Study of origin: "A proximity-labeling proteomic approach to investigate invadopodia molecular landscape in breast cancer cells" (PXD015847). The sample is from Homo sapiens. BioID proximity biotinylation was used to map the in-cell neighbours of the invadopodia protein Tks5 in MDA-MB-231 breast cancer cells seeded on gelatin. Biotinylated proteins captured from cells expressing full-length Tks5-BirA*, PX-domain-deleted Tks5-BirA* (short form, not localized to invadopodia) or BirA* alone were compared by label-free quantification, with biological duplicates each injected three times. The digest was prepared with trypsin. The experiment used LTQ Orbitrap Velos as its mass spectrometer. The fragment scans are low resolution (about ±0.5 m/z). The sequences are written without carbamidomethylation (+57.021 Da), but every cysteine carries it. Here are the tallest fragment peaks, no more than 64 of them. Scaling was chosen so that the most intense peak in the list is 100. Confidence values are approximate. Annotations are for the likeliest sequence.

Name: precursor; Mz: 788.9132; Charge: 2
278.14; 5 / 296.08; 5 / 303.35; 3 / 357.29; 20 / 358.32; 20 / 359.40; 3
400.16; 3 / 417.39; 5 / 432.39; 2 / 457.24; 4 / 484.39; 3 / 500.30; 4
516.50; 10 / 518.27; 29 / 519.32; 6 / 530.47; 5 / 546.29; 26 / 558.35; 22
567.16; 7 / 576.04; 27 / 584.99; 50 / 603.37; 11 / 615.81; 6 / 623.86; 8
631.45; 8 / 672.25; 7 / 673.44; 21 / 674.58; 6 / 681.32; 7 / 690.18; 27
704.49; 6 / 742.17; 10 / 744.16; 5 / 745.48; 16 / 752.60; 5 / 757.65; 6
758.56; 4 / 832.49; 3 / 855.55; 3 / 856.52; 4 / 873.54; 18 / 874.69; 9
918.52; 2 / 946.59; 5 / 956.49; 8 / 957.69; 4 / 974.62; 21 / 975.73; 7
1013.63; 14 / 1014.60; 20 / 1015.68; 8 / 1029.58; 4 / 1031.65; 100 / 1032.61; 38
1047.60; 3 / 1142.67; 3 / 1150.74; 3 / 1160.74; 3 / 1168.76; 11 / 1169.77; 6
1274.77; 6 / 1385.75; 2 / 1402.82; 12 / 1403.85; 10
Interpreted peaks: 303.35 = y2 | 417.39 = y3 | 530.47 = y4 | 631.45 = y5 | 745.48 = y6 | 873.54 = y7 | 974.62 = y8 | 1031.65 = y9 | 516.50 = y9++ | 1168.76 = y10 | 584.99 = y10++ | 690.18 = y12++ | 296.08 = b3 | 546.29 = b5 | 603.37 = b6 | 704.49 = b7 | 832.49 = b8 | 946.59 = b9 | 1047.60 = b10 | 1160.74 = b11 | 1274.77 = b12 | 1402.82 = b13 | 855.55 = y7-H2O | 856.52 = y7-NH3 | 1013.63 = y9-H2O | 1014.60 = y9-NH3 | 1150.74 = y10-H2O | 576.04 = y10-H2O++ | 278.14 = b3-H2O | 1029.58 = b10-H2O | 1142.67 = b11-H2O | 1385.75 = b13-NH3 | 518.27 = a5 | 918.52 = a9 | 874.69 = y7 isotope | 975.73 = y8 isotope | 1015.68 = y9-NH3 isotope | 1032.61 = y9 isotope | 1169.77 = y10 isotope | 1403.85 = b13 isotope
Likeliest peptide: ES[Dehydrated]PLHGTQNTINKR
Match confidence: medium, 65%
Could also be: E[Dehydrated]SPLHGTQNTINKR (very low, 25%)
Positional isomers that this scan does not fully resolve.
Source protein: Avidin (AVD, P02701) | Position in protein: 70-83 | Taxon: Gallus gallus